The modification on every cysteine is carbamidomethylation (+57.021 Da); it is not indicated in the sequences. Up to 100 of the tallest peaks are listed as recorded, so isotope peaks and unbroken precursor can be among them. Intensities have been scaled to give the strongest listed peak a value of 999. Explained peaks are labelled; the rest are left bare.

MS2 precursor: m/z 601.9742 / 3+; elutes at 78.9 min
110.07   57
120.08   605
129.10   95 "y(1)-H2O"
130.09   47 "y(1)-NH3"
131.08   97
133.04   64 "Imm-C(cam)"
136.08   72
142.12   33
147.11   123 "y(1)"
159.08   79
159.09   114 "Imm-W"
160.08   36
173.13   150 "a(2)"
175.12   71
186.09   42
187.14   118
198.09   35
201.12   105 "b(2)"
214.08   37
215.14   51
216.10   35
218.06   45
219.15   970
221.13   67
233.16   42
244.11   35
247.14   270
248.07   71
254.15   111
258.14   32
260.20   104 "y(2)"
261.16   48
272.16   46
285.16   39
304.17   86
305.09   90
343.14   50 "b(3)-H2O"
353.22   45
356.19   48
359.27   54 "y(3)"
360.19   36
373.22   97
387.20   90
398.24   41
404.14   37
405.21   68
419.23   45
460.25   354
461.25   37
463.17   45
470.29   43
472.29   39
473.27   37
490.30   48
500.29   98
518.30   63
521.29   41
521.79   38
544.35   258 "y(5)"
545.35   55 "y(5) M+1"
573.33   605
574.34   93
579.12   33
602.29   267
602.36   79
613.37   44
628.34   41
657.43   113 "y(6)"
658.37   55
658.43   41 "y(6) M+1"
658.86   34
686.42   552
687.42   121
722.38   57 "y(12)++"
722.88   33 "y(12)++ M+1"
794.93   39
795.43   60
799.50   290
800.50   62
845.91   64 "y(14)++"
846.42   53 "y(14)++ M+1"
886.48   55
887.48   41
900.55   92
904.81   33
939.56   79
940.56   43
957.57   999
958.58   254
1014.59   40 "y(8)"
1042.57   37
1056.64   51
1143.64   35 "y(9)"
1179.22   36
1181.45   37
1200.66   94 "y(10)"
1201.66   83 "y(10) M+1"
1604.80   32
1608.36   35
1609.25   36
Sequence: ISCGWGEDK[GG]IGQVLK
Conf.: strong
Formula: C78H126N22O25S; Intensity explained: 17%; Cleavages seen: 11 of 14; Taxon: Phaffia rhodozyma

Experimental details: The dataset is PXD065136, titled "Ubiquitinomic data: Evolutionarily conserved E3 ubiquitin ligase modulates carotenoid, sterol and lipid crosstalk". Sample: Phaffia rhodozyma. Sample conditions: strain: CBS 6938; genotype: wild type; material: cells; time: 12 h culture; extract: K-ε-GG ubiquitin remnant peptide enrichment. The peptides result from digestion with trypsin. These are HCD spectra acquired on Q Exactive HF-X.